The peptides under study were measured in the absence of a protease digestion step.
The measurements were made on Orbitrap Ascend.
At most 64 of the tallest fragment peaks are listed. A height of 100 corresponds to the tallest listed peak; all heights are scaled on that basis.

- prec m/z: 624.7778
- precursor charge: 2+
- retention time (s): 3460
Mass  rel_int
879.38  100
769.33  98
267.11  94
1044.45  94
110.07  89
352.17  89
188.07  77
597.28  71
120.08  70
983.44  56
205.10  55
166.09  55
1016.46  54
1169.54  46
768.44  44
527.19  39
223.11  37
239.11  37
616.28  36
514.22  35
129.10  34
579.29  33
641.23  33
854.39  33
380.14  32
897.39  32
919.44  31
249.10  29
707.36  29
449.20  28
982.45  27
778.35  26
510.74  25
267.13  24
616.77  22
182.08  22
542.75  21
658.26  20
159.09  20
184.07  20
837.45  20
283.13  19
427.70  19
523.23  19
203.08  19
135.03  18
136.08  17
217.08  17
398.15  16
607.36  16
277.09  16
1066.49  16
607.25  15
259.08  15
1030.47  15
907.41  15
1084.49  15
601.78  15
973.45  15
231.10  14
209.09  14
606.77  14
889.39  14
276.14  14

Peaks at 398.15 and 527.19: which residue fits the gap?
The gap comes to 129.04. The residue that fits is glutamate (E), residue mass 129.04.

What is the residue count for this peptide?
9 residues.

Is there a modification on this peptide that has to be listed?
No modifications to list.

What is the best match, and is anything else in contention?
1. HEMENKQFW, probability 99%

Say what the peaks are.
879.38: b7-H2O; 769.33: b6; 267.11: b2; 1044.45: b8; 110.07: Imm-H; 352.17: y2; 120.08: Imm-F; 205.10: y1; 1016.46: a8; 527.19: b4; 239.11: a2; 514.22: b8-NH3(2+); 641.23: b5; 380.14: b3-H2O; 897.39: b7; 249.10: b2-H2O; 449.20: b7(2+); 982.45: y7; 159.09: Imm-W; 398.15: b3; 276.14: internal-QF

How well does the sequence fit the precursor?
With a calculated m/z of 624.7769, the error comes to +1.4 ppm.

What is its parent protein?
Small subunit processome component 20 homolog (UTP20, O75691), residues 748 to 756.

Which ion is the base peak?
m/z 879.38 is assigned as b7-H2O, that is, the first 7 residues (HEMENKQ), charge 1+ after loss of water.

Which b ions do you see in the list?
b2, b3, b4, b5, b6, b7 and b8.